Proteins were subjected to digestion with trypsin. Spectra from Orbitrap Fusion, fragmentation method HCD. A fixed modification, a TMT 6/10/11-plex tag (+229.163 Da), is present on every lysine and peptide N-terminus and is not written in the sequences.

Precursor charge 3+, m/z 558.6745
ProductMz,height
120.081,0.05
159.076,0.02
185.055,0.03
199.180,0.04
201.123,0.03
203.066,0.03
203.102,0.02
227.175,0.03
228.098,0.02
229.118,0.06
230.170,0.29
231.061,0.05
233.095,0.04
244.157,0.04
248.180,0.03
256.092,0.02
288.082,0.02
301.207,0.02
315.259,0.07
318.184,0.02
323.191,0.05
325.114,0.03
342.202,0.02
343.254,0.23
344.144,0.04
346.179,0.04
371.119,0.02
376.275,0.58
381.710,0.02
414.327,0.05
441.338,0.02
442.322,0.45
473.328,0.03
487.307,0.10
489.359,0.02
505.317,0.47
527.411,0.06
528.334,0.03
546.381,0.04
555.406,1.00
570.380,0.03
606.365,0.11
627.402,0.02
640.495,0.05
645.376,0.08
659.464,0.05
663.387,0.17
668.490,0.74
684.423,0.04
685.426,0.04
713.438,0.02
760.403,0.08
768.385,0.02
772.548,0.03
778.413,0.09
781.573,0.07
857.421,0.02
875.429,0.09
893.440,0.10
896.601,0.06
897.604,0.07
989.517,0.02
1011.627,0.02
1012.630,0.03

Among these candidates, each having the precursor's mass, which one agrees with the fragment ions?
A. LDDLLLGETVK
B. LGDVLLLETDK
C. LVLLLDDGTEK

LVLLLDDGTEK, option C.

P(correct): 0.99
Annotation:
159.076 → internal-GT
199.180 → internal-LL-28
201.123 → internal-LD-28
203.066 → internal-DD-28
227.175 → internal-LL
229.118 → internal-LD
230.170 → whole tag
231.061 → internal-DD
244.157 → y2-18^2+
288.082 → internal-DDG
315.259 → a1
323.191 → y4-18^2+
342.202 → internal-LLD
343.254 → b1
344.144 → internal-LDD
376.275 → y1
414.327 → a2
442.322 → b2
487.307 → y2-18
505.317 → y2
527.411 → a3
555.406 → b3
606.365 → y3
640.495 → a4
645.376 → y4-18
663.387 → y4
668.490 → b4
760.403 → y5-18
778.413 → y5
781.573 → b5
875.429 → y6-18
893.440 → y6
896.601 → b6
897.604 → b6 M+1
1011.627 → b7